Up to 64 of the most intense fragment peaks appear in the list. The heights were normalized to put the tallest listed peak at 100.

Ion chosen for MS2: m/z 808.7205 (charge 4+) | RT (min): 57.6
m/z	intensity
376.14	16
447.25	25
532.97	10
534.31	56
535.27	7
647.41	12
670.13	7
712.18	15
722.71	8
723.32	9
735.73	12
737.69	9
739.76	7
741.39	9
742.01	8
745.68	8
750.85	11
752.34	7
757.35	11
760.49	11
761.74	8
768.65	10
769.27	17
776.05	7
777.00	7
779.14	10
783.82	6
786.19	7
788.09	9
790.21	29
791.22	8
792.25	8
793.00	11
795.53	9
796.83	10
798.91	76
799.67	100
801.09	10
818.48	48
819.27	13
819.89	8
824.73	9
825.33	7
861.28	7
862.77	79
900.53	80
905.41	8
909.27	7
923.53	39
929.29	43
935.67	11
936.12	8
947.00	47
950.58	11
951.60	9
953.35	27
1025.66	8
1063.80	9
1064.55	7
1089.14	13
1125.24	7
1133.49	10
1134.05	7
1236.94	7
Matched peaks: 376.14 y1 +K(+229.16) | 447.25 y2 +A | 534.31 y3 +S | 647.41 y4 +L | 760.49 y5 +I | 798.91 y11^2 | 905.41 y13^2 +NV | 935.67 y22^3 | 712.18 b13^2 | 769.27 b14^2 +N | 818.48 b15^2 +V | 1089.14 b18^2 +PSK(+229.16) | 1236.94 b21^2 +PVV | 862.77 b22^3 +I | 900.53 b23^3 +L | 929.29 b24^3 +S | 861.28 b8-NH3 | 535.27 y3 isotope
Suggested sequence: ISQVPTHDVGPYQNVPSK(+229.16)PVVILSAK(+229.16) (prob. 99%)
Modified residues: a TMT 6/10/11-plex tag on K18 and a TMT 6/10/11-plex tag on K26
Theoretical neutral mass: 3230.8433 Da
Mass error: +3.0 ppm
Share of listed intensity explained: 47%
Backbone bonds with an ion: 10 of 25
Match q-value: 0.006
Protein's organism: Escherichia coli
Stretches of unproven order: I1-V4, P5-Q13, P16-K18, P19-V21

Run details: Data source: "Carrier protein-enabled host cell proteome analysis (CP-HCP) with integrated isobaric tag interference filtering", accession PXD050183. Origin (species): Escherichia coli. DH5-alpha E. coli grown in LB, lysed, trypsin-digested, TMT-labelled and multiplexed with varying carrier proteome and BSA; analysed on Orbitrap Fusion by data-dependent MS2 or SPS-MS3 with real-time search. Sample conditions: strain: DH5-alpha; material: cell lysate digest; medium: LB broth. Protease for the digest: trypsin. Instrument: Orbitrap Fusion; fragmentation: CID. Fragments were measured at unit resolution, so match them within 0.5 m/z.